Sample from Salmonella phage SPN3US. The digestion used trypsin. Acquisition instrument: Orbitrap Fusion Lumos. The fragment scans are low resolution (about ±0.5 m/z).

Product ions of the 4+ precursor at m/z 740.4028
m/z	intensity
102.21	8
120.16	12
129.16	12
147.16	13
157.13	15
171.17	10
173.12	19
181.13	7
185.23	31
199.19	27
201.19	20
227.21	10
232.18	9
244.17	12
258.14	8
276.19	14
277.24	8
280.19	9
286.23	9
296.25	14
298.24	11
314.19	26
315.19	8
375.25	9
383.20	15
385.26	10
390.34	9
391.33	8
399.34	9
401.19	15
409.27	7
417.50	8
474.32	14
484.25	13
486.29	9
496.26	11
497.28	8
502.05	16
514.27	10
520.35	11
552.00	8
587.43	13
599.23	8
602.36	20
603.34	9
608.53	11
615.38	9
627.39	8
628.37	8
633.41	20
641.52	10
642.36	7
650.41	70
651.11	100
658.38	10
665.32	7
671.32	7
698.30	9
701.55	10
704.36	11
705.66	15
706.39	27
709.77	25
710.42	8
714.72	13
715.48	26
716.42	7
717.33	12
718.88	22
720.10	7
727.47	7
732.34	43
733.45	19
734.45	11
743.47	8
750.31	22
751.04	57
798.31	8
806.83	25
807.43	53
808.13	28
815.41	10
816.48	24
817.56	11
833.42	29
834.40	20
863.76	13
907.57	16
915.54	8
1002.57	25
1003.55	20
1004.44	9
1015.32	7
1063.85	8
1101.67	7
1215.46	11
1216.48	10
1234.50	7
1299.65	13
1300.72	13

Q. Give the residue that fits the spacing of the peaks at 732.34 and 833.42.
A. The separation is 101.08, consistent with threonine (T) at residue mass 101.05.

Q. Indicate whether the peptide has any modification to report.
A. Modifications to report: none.

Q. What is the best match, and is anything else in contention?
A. DKFEIVTPSESILAEPTVSVVDKVVEK (firm, 99%)

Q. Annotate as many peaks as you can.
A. 120.16 is imm F; 147.16 is y1; 244.17 is b2; 258.14 is y2-H2O; 276.19 is y2; 375.25 is y3; 474.32 is y4; 602.36 is y5; 603.34 is y5 isotope; 633.41 is b5; 650.41 is y12^2; 704.36 is a6; 717.33 is y6; 732.34 is b6; 733.45 is b6 isotope; 750.31 is y14^2; 807.43 is y15^2; 815.41 is b7-H2O; 816.48 is y7; 817.56 is y7 isotope; 833.42 is b7; 834.40 is b7 isotope; 863.76 is y16^2; 915.54 is y8; 1002.57 is y9; 1003.55 is y9 isotope; 1015.32 is y19^2; 1063.85 is y20^2; 1101.67 is y10; 1299.65 is y12; 1300.72 is y12 isotope